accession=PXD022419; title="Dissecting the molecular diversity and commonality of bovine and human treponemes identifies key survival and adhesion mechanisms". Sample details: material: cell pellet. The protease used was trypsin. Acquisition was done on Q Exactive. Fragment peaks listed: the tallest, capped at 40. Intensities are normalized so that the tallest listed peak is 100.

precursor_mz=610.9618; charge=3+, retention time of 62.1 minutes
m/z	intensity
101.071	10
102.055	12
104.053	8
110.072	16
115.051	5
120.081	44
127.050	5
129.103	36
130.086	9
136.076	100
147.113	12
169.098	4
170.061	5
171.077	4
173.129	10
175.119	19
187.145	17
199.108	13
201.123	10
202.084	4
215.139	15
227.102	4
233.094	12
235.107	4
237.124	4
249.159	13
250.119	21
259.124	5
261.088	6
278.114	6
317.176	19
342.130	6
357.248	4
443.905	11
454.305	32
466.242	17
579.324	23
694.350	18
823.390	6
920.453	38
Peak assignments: y1 (175.119), y4 (466.242), y5 (579.324), y6 (694.350), y7 (823.390), y8 (920.453), b2 (278.114), b2-NH3 (261.088), a2 (250.119), GG internal (115.051), IT-CO internal (187.145), TP internal (199.108), GGS internal (202.084), IT internal (215.139), PE internal (227.102), YA internal (235.107), PED internal (342.130), imm E (102.055), imm F (120.081), imm Y (136.076)
Proposed peptide: NYAGGSFITPEDIGSFR - highly likely
Mods: none
Formula: C82H119N21O27
Mass error: +2.8 ppm
Bond coverage: 7 of 16
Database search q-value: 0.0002
Protein match: Zn-dependent protease (HMPREF9195_00437, A0AA87NUG7)
Protein positions: 268-284
Residues the ladder does not order: N1-Y2, A3-T9, G14-F16